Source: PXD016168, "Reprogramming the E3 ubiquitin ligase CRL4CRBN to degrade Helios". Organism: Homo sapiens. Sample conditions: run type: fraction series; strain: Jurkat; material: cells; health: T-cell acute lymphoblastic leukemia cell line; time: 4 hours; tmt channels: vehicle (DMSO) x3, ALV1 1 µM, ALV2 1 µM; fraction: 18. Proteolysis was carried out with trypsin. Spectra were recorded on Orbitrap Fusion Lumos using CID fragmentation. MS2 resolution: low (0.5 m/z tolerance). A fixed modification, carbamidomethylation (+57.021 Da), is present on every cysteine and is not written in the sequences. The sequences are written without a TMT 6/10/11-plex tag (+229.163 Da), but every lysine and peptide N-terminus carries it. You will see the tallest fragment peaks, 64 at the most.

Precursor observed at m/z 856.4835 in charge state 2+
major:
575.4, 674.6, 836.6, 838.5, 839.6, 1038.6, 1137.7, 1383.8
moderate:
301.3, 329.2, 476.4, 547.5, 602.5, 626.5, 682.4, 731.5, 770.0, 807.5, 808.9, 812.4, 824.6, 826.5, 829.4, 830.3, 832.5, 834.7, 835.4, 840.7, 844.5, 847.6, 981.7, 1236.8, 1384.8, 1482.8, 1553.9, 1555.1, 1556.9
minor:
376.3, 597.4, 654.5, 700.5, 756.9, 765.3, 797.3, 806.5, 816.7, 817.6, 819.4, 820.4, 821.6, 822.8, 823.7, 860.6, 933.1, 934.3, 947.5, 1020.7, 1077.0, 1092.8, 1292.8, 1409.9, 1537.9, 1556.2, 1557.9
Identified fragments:
  602.5 y5
  981.7 y8
  1038.6 y9
  1137.7 y10
  1236.8 y11
  1383.8 y12
  329.2 b1
  476.4 b2
  575.4 b3
  674.6 b4
  731.5 b5
  860.6 b6
  947.5 b7
  1409.9 b11
  1537.9 b12
  1292.8 b10-H2O
  301.3 a1
  547.5 a3
  847.6 parent-H2O(2+)
  1384.8 y12 iso1
Putative IDs:
1) VFVVGESYTVVQR | 0.99
Mods: only the fixed ones
Monoisotopic mass: 1710.9508 Da
Error: +1.0 ppm
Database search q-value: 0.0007
From protein: Inositol-tetrakisphosphate 1-kinase (ITPK1, Q13572)
Protein's organism: Homo sapiens
Precursor neutral mass: 1710.952 Da
Residues the ladder does not order: T9-V11